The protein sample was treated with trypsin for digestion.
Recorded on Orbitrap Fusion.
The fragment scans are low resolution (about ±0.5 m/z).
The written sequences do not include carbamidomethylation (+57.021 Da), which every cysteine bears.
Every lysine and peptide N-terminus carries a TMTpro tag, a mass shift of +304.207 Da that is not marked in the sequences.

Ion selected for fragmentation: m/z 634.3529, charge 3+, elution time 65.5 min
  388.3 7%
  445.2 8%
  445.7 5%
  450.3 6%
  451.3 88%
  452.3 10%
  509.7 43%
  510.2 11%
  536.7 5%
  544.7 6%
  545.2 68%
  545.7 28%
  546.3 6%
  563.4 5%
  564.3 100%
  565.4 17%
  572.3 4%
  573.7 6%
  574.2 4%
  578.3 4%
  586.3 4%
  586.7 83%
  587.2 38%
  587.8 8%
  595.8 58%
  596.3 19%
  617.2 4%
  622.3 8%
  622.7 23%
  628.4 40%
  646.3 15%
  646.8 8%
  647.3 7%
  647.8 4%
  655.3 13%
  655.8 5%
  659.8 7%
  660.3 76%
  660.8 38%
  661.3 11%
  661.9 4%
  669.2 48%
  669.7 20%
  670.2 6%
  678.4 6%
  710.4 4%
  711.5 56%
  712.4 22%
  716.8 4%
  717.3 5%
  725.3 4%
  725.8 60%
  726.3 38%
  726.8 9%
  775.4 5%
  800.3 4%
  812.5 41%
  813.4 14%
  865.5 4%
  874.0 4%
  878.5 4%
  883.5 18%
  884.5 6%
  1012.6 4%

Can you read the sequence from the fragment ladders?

The neutral mass is 1900.037 Da for the 3+ precursor at m/z 634.3529.

y fragments, read from the C-terminus, starting with one water and one proton (19.018):
y1 451.3: +432.3 = K(+304.21)
y2 564.3: +113.0 = L/I
y3 711.5: +147.2 = F
y4 812.5: +101.0 = T
y5 883.5: +71.0 = A
y6 1012.6: +129.1 = E
From: last y ion; to: whole peptide (MH+); difference: 888.4 = an unresolved gap

b ladder, read from the N-terminal end, beginning with a proton (1.007):
b(n) 660.3: +659.3 = an unresolved gap
b(n) 775.4: +115.1 = D

Across the two ladders, b 775.4 to the complement of y 1012.6: 114.1 = N

So far the sequence reads {659.3}DNEATFLK, with masses in place of the unread parts. I and L are not distinguished.

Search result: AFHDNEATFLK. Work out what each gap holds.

(tmtpro)-AFH accounts for the 659.3 gap (calc. 659.372).
Total: 1900.034 Da calculated, 1900.037 Da from the precursor.

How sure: 99%
Labelled peaks:
y2	564.3
y1	451.3
b8-H2O 2+	586.7
b3	660.3
b7 2+	545.2
b10 2+	725.8
b8 2+	595.8
y3	711.5
b9 2+	669.2
b6 2+	509.7
y4	812.5
p-H2O 3+	628.4
y3 isotope	712.4
y5	883.5
y2 isotope	565.4
y4 isotope	813.4
y1 isotope	452.3
b5 2+	445.2
y5 isotope	884.5
b4	775.4
y6	1012.6
y5-H2O	865.5